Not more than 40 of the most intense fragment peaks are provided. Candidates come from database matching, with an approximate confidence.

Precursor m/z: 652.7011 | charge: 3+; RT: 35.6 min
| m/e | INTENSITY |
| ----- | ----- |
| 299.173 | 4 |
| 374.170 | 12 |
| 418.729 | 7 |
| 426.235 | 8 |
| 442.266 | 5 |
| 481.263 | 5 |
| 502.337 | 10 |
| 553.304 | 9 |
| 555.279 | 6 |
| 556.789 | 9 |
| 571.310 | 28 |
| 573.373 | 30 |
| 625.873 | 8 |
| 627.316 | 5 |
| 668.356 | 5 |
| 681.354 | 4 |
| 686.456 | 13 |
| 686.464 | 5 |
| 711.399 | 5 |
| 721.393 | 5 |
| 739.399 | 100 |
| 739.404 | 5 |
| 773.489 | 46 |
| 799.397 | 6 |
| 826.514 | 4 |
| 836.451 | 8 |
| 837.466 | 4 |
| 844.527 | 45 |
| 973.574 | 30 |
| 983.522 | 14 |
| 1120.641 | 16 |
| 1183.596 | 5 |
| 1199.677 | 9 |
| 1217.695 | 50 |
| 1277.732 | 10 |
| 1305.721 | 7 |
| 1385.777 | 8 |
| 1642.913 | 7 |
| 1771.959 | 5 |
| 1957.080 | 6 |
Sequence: ALEKEPAPFEASIANLKK
Confidence: near certain, 99%
Other candidates: none
Mods: none
Elemental formula: C89H146N22O27
Error: +4.4 ppm
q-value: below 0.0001
Measured neutral mass: 1955.081 Da
Order not shown by the fragments: A1-L2, N15-K18
Annotated peaks: b7 at 739.399, y11 at 1217.695, y7 at 773.489, y8 at 844.527, y9 at 973.574, y5 at 573.373, b5 at 571.310, y10 at 1120.641, b9 at 983.522, y6 at 686.456, int(PFE) at 374.170, y4 at 502.337, y11-H2O at 1199.677, b5-H2O at 553.304, b10²⁺ at 556.789, int(KEPA) at 426.235, b8 at 836.451, y13 at 1385.777, y15 at 1642.913, b8²⁺ at 418.729, b12-NH3²⁺ at 627.316, b7-H2O at 721.393, b11 at 1183.596, b4 at 442.266, b6 at 668.356, y16 at 1771.959, y8-H2O at 826.514, int(IAN) at 299.173

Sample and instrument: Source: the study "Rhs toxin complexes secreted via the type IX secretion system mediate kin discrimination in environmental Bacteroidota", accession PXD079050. The analysed material came from Chryseobacterium nematophagum. The sample: material: culture supernatant (secreted proteins); time: overnight culture; extract: TCA precipitation. Enzyme used for proteolysis: trypsin. Data acquired on timsTOF HT.